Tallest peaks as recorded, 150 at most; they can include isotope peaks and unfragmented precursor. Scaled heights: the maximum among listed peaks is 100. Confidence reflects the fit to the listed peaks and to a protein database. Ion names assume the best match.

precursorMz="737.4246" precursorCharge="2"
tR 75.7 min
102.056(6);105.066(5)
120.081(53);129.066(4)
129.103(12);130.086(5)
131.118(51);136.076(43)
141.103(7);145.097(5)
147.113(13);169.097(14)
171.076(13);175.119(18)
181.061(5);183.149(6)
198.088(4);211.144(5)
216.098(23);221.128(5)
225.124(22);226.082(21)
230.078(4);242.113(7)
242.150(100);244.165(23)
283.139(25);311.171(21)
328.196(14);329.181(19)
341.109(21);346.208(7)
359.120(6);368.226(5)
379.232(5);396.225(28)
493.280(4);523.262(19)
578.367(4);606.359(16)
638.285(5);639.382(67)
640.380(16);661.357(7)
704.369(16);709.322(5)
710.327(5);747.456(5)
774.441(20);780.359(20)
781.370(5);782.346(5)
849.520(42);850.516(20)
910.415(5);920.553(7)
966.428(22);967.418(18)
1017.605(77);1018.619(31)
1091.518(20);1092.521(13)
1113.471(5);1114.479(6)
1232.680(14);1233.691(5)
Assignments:
- y1-H2O, 129.103
- y1-NH3, 130.086
- int. PA-CO, 141.103
- y1, 147.113
- int. PA, 169.097
- int. PL-CO, 183.149
- int. QS-H2O, 198.088
- int. PL, 211.144
- int. QS, 216.098
- b2-NH3, 225.124
- b2, 242.150
- y2, 244.165
- int. PGQ, 283.139
- b3-H2O, 311.171
- b3, 329.181
- y7-NH3++, 368.226
- int. PAPL, 379.232
- int. LPGQ, 396.225
- int. PLPGQL, 606.359
- y6, 639.382
- y6 13C, 640.380
- b7-H2O, 704.369
- y8, 849.520
- y8 13C, 850.516
- y9, 920.553
- y10, 1017.605
Hits:
* LQSQPAPLPGQLPK	confident
Calculated mass: 1472.8351 Da | Error: -0.3 ppm | Explained intensity: 53% | Bond coverage: 8 of 13 | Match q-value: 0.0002 | Measured neutral mass: 1472.835 Da | Order not fixed by the main ion series: L1-Q2, P7-L8, P9-L12

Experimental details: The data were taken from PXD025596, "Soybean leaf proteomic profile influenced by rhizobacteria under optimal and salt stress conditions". Species: Glycine max. Experimental condition: material: leaf; setting: growth chamber, vermiculite; time: 28 days after planting. The peptides come from proteins digested with trypsin. Instrument | Q Exactive HF.